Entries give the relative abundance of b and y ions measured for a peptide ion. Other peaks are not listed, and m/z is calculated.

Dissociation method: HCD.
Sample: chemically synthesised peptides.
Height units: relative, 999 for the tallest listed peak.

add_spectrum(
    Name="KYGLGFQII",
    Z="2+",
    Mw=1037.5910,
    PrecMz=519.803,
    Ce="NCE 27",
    ions=[(132.102, 290, "y1+"), (245.186, 410, "y2+"), (333.684, 30, "b6++"), (397.713, 130, "b7++"), (454.255, 30, "b8++"), (462.271, 70, "b4+"), (519.293, 100, "b5+"), (666.361, 220, "b6+"), (794.420, 999, "b7+"), (907.504, 390, "b8+")]
)

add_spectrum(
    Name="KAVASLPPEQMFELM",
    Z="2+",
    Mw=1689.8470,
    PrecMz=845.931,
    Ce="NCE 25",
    ions=[(150.058, 80, "y1+"), (200.139, 20, "b2+"), (263.142, 240, "y2+"), (299.208, 50, "b3+"), (370.245, 60, "b4+"), (392.185, 60, "y3+"), (457.277, 60, "b5+"), (511.287, 80, "b10++"), (539.253, 40, "y4+"), (570.361, 999, "b6+"), (576.808, 120, "b11++"), (650.342, 150, "b12++"), (667.414, 70, "b7+"), (714.863, 490, "b13++"), (771.405, 300, "b14++"), (798.352, 20, "y6+"), (893.509, 50, "b9+"), (1021.568, 100, "b10+"), (1024.448, 60, "y8+"), (1121.501, 619, "y9+"), (1152.608, 130, "b11+"), (1234.585, 20, "y10+"), (1299.677, 70, "b12+"), (1428.719, 90, "b13+")]
)

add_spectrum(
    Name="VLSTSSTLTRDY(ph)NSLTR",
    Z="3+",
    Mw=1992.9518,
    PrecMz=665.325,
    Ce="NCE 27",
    ions=[(213.160, 130, "b2+"), (300.192, 20, "b3+"), (603.269, 10, "y9++"), (710.335, 20, "y11++"), (753.851, 60, "y12++"), (797.367, 120, "y13++"), (847.891, 130, "y14++"), (891.407, 999, "y15++"), (947.949, 110, "y16++")]
)

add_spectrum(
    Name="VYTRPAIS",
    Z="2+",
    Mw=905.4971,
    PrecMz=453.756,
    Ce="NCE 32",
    ions=[(106.050, 150, "y1+"), (219.134, 40, "y2+"), (263.139, 60, "b2+"), (387.224, 80, "y4+"), (520.288, 60, "b4+"), (543.325, 70, "y5+"), (644.373, 999, "y6+"), (688.378, 460, "b6+"), (801.462, 80, "b7+"), (807.436, 629, "y7+")]
)

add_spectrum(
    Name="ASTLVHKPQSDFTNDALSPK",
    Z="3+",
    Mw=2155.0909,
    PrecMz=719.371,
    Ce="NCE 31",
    ions=[(147.113, 150, "y1+"), (159.076, 170, "b2+"), (244.166, 999, "y2+"), (260.124, 260, "b3+"), (331.198, 500, "y3+"), (373.208, 260, "b4+"), (444.282, 120, "y4+"), (472.277, 90, "b5+"), (496.756, 30, "y9++"), (515.319, 250, "y5+"), (525.291, 30, "b10++"), (582.804, 140, "b11++"), (609.336, 140, "b6+"), (630.346, 110, "y6+"), (656.338, 60, "b12++"), (706.862, 30, "b13++"), (710.341, 220, "y13++"), (737.430, 110, "b7+"), (744.389, 250, "y7+"), (763.884, 30, "b14++"), (774.389, 500, "y14++"), (821.397, 180, "b15++"), (842.918, 679, "y15++"), (845.436, 320, "y8+"), (856.916, 80, "b16++"), (892.452, 400, "y16++"), (913.458, 40, "b17++"), (948.994, 200, "y17++"), (956.974, 40, "b18++"), (962.542, 20, "b9+"), (992.505, 230, "y9+"), (999.518, 120, "y18++"), (1005.500, 20, "b19++"), (1043.034, 30, "y19++"), (1107.532, 120, "y10+"), (1164.601, 30, "b11+"), (1194.564, 200, "y11+"), (1311.669, 20, "b12+"), (1322.622, 30, "y12+"), (1419.675, 799, "y13+"), (1547.770, 40, "y14+")]
)

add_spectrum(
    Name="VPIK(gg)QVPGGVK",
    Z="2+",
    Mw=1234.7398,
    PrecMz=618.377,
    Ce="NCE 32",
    ions=[(147.113, 90, "y1+"), (197.128, 120, "b2+"), (246.181, 20, "y2+"), (303.203, 20, "y3+"), (310.213, 20, "b3+"), (360.224, 30, "y4+"), (457.277, 470, "y5+"), (463.775, 70, "y8++"), (495.790, 20, "b9++"), (520.317, 80, "y9++"), (552.350, 50, "b4+"), (556.345, 100, "y6+"), (568.843, 999, "y10++"), (680.409, 140, "b5+"), (684.404, 130, "y7+"), (779.477, 90, "b6+"), (926.542, 270, "y8+"), (990.573, 60, "b9+"), (1039.626, 140, "y9+"), (1089.641, 20, "b10+"), (1136.679, 40, "y10+")]
)

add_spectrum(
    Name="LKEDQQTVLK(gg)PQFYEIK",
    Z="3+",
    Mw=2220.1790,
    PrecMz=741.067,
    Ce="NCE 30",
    ions=[(147.113, 80, "y1+"), (242.186, 70, "b2+"), (260.197, 110, "y2+"), (371.229, 50, "b3+"), (389.239, 30, "y3+"), (422.214, 30, "b7++"), (462.745, 210, "y7++"), (486.256, 30, "b4+"), (552.303, 60, "y4+"), (583.814, 100, "y8++"), (614.314, 40, "b5+"), (640.356, 30, "y9++"), (649.359, 50, "b10++"), (699.371, 100, "y5+"), (742.373, 80, "b6+"), (827.430, 70, "y6+"), (843.421, 100, "b7+"), (924.483, 999, "y7+"), (942.489, 180, "b8+"), (981.502, 10, "b15++"), (990.507, 10, "y15++"), (1054.555, 20, "y16++"), (1055.573, 180, "b9+"), (1166.620, 90, "y8+"), (1279.704, 70, "y9+"), (1297.711, 30, "b10+")]
)

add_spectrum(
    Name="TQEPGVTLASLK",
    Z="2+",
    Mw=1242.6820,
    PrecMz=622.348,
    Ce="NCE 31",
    ions=[(147.113, 20, "y1+"), (230.114, 669, "b2+"), (260.197, 10, "y2+"), (347.229, 30, "y3+"), (359.156, 250, "b3+"), (418.266, 60, "y4+"), (443.274, 130, "y9++"), (531.350, 50, "y5+"), (632.398, 150, "y6+"), (731.466, 20, "y7+"), (788.488, 90, "y8+"), (826.430, 20, "b8+"), (885.540, 999, "y9+"), (1014.583, 320, "y10+")]
)